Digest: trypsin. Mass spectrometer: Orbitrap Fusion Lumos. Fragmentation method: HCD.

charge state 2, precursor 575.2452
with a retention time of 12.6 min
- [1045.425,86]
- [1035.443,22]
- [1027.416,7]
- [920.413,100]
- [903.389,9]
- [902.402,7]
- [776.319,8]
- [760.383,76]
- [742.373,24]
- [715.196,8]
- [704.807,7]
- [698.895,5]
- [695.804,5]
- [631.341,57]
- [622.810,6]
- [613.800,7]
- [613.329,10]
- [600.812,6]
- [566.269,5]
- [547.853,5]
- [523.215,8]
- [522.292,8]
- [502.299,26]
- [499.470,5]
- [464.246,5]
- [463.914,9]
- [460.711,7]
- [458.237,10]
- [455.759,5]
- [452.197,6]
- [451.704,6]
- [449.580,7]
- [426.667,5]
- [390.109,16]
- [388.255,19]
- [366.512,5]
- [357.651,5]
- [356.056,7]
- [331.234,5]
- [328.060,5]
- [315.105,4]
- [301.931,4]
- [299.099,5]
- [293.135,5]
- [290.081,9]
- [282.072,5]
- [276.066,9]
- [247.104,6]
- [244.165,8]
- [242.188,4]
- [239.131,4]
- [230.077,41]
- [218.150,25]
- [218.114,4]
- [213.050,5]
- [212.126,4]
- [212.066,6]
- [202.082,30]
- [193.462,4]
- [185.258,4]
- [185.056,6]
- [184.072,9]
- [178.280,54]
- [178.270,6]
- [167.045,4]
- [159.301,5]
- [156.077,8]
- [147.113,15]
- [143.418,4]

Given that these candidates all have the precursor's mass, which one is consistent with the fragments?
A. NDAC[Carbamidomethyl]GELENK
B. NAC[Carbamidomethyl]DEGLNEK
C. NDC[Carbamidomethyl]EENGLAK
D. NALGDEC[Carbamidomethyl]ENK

Candidate C.

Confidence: secure
Peaks accounted for:
147.113 → y1
218.150 → y2
331.234 → y3
388.255 → y4
502.299 → y5
631.341 → y6
760.383 → y7
920.413 → y8
460.711 → y8++
1035.443 → y9
230.077 → b2
390.109 → b3
613.329 → y6-H2O
742.373 → y7-H2O
902.402 → y8-H2O
903.389 → y8-NH3
451.704 → y8-H2O++
452.197 → y8-NH3++
212.066 → b2-H2O
213.050 → b2-NH3
202.082 → a2
276.066 → internal DC[Carbamidomethyl]
290.081 → internal C[Carbamidomethyl]E